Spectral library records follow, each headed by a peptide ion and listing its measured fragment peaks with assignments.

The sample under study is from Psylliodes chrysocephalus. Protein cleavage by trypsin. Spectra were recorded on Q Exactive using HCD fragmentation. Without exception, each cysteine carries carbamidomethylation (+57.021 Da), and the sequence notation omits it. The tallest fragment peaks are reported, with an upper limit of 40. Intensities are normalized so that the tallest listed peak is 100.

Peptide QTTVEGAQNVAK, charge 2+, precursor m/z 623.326
* 101.071|16 a1
* 104.053|8
* 110.072|57
* 129.102|63 y1-H2O
* 130.087|13 y1-NH3
* 147.113|44 y1
* 155.093|8
* 167.093|70
* 173.128|8
* 185.093|7
* 187.108|12
* 202.119|11 a2
* 204.135|8
* 212.101|9 b2-H2O
* 215.104|8
* 218.150|16 y2
* 230.113|29 b2
* 249.097|13
* 266.125|25
* 305.129|21
* 306.120|8
* 313.150|9 b3-H2O
* 323.145|27
* 367.198|8
* 385.208|9
* 391.684|9
* 395.192|11
* 412.217|10 b4-H2O
* 413.205|13 b4-NH3
* 573.288|9
* 590.796|100
* 605.801|10
* 613.784|9
* 614.323|95 precursor-H2O 2+
* 687.376|62 y7
* 816.417|67 y8
* 858.449|9
* 915.483|15 y9
* 922.449|15
* 1016.532|40 y10
Confidence: 99%